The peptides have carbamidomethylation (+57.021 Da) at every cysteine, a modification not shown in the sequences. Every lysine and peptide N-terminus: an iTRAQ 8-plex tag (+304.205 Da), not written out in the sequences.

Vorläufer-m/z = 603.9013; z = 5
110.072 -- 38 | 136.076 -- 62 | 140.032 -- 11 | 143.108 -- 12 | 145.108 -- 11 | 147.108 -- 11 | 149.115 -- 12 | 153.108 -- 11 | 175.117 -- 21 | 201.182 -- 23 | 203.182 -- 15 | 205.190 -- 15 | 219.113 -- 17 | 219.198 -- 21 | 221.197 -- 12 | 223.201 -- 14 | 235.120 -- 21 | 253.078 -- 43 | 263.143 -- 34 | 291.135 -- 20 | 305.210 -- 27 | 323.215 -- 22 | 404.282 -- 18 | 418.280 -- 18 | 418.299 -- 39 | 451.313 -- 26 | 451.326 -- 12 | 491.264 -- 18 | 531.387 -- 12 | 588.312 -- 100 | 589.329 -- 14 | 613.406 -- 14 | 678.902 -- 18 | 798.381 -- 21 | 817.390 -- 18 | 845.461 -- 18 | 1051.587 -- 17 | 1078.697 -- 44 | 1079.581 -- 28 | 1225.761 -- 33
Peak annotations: 175.117 [y1]; 798.381 [y6]; 1079.581 [b7]; 110.072 [Imm-H]; 136.076 [Imm-Y]; 305.210 [tag ion]
Call: RSEAPPHIFSISDNAYQYMLTDR, probability 0.60 / anything else, probability 0.40
Measured neutral mass: 3014.470 Da

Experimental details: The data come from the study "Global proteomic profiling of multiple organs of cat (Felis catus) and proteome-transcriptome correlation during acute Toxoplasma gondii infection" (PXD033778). The sample was taken from Felis catus. Sample conditions: time: 7 days post-infection. Enzymatic digestion was performed using trypsin. Acquisition was done on TripleTOF 5600.